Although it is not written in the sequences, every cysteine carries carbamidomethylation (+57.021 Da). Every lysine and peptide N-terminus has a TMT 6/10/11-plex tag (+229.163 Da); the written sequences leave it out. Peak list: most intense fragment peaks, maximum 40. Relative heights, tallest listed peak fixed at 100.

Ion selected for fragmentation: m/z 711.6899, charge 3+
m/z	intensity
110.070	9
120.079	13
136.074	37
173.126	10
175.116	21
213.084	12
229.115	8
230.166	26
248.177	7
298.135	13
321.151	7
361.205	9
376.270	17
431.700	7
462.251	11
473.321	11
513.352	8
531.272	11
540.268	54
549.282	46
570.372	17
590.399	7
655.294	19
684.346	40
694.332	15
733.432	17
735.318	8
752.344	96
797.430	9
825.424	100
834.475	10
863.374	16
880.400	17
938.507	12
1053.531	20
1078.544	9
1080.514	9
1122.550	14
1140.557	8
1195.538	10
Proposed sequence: MTSYIIDSLQPDTTYR [near certain]
PTMs: only the fixed ones | Calculated monoisotopic mass: 2132.0663 Da | Share of listed intensity explained: 76% | Organism: Mus musculus
Peak identities:
ion	m/z
b(5)	825.424
y(6)	752.344
y(4)	540.268
b(3)	549.282
imm. Y	136.074
cleaved tag	230.166
y(1)	175.116
b(7)	1053.531
y(5)	655.294
y(7)	880.400
y(7)-NH3	863.374
b(4)-H2O	694.332
b(8)-H2O	1122.550
b(6)	938.507
int. PD	213.084
b(3)-H2O	531.272
b(2)	462.251
y(10)	1195.538
y(9)	1080.514
b(1)	361.205
a(5)	797.430
int. ID	229.115
b(8)	1140.557
y(6)-NH3	735.318
y(7)-H2O++	431.700
y(2)-NH3	321.151

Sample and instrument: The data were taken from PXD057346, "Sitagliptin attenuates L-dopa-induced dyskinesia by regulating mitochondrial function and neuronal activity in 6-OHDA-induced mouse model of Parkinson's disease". organism=Mus musculus. Sample details: run type: fraction series; material: striatum; mixed conditions: vehicle + L-dopa and sitagliptin + L-dopa; fraction: fraction 07. For digestion, trypsin was used. MS instrument: Orbitrap Exploris 240 | fragmentation: HCD.